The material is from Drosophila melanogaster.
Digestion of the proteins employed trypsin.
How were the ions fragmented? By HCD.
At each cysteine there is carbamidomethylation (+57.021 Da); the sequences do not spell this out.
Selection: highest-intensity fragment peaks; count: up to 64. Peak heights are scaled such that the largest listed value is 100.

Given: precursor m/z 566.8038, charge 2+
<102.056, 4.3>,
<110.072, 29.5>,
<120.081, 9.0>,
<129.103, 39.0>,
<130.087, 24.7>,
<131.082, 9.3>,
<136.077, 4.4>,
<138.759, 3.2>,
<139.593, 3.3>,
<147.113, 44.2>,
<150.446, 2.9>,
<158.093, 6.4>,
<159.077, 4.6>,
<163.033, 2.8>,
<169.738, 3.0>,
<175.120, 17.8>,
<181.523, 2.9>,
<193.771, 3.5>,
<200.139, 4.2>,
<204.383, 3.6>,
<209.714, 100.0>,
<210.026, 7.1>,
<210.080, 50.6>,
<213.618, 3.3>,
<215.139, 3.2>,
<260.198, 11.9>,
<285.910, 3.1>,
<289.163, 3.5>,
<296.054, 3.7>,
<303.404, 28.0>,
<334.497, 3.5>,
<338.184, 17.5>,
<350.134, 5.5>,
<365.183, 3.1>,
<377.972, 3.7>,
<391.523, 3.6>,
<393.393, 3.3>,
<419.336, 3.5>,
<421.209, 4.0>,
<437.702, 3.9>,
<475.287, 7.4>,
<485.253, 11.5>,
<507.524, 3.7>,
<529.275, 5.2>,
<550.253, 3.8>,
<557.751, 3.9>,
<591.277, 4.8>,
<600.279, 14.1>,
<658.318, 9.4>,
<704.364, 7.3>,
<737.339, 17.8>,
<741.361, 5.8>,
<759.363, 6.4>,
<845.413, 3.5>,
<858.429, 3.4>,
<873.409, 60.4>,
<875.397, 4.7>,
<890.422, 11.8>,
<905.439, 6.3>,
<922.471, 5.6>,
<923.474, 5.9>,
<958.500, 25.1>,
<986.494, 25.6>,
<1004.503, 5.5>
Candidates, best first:
1. SAVRDETNLK 0.99
Calculated mass: 1131.5884 Da
Precursor error: +4.1 ppm
Intensity explained: 39%
Ions assigned: 102.056 Imm-E, 129.103 y(1)-H2O, 130.087 y(1)-NH3, 131.082 a(2), 147.113 y(1), 159.077 b(2), 260.198 y(2), 475.287 y(4), 529.275 b(5), 658.318 b(6), 741.361 b(7)-H2O, 759.363 b(7), 845.413 a(8), 858.429 y(7)-NH3, 873.409 b(8), 958.500 a(9), 986.494 b(9)